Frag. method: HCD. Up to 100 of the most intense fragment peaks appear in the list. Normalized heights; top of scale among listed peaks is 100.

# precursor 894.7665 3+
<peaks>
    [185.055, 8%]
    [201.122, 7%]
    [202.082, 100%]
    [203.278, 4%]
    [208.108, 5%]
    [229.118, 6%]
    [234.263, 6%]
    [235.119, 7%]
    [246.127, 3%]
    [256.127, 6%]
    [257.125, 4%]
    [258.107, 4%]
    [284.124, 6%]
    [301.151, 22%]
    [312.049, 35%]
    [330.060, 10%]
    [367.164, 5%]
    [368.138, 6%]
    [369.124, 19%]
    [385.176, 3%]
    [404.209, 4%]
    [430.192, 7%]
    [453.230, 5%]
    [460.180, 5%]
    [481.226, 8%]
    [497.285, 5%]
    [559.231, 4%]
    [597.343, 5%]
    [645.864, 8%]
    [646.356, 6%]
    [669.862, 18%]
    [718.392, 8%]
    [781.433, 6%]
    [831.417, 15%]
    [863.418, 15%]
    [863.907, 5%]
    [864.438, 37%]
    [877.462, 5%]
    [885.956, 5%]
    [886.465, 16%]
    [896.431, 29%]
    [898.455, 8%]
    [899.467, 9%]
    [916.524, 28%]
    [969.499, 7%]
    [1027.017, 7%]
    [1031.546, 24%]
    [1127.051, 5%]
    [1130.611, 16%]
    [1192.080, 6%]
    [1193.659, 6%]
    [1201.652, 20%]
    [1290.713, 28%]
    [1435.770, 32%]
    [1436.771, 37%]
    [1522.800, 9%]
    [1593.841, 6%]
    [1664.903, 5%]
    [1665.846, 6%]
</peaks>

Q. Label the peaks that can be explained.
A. 916.524 -> y8, 1031.546 -> y9 +D, 1130.611 -> y10 +V, 1201.652 -> y11 +A, 669.862 -> y12(2+) +H, 1435.770 -> y13 +P, 718.392 -> y13(2+), 1522.800 -> y14 +S, 1593.841 -> y15 +A, 1664.903 -> y16 +A, 898.455 -> y17(2+) +M, 969.499 -> y19(2+) +AA, 1027.017 -> y20(2+) +D, 1127.051 -> y22(2+) +EA, 202.082 -> b2 +SN, 301.151 -> b3 +V, 430.192 -> b4 +E, 559.231 -> b5 +E, 185.055 -> b2-NH3, 284.124 -> b3-NH3, 201.122 -> int. TV, 229.118 -> int. VE, 235.119 -> int. PH, 256.127 -> int. ASP, 258.107 -> int. ADA, 1436.771 -> y13 13C

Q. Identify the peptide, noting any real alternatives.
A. SNVEEADAAMAASPHAVDGNTVELKR, 99%

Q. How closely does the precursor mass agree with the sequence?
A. The calculated m/z equals 894.7644; accordingly, the error equals +2.3 ppm.